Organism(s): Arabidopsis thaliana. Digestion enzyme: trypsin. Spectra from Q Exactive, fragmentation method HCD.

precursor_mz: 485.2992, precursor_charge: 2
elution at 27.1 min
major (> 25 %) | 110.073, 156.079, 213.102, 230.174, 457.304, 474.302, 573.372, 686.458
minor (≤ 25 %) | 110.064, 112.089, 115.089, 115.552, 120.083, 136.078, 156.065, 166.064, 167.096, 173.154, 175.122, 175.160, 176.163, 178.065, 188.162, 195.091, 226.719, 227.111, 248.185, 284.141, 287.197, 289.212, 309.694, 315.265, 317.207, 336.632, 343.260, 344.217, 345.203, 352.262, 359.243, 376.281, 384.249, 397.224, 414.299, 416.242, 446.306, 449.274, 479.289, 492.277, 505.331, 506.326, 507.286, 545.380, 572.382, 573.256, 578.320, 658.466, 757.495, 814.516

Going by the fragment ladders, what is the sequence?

Charge 2+ and m/z 485.2992 put the neutral mass of the precursor at 968.584 Da.

y series, C-terminal residue first, counted from water plus a proton (19.018):
y1 156.079: +137.061 = H
y2 213.102: +57.023 = G
y3 284.141: +71.039 = A
y4 397.224: +113.083 = L/I
What remains between the final y ion and the whole peptide (MH+)? 572.37 = an unread stretch

The b-ion series, read from the N-terminus, with a start of 1.007 (one proton):
b1 343.260: +342.253 = L/I with the terminal +229.16
b2 474.302: +131.042 = M
b3 573.372: +99.070 = V
b4 686.458: +113.086 = L/I
b5 757.495: +71.037 = A
b6 814.516: +57.021 = G
Difference between MH+ less water and the last b ion: 137.06 = H

It matches (tmt)-LMVLAGH, which is 968.568 Da by calculation. Caveat: nothing in these steps tells L from I.

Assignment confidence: 99%
Annotated peaks:
ion	m/z
y1	156.079
Imm-H	110.073
b3	573.372
b2	474.302
b4	686.458
y2	213.102
intact tag	230.174
b1	343.260
b5	757.495
y2-H2O	195.091
a3	545.380
b6	814.516
a1	315.265
y3	284.141
a2	446.306
a4	658.466
y4	397.224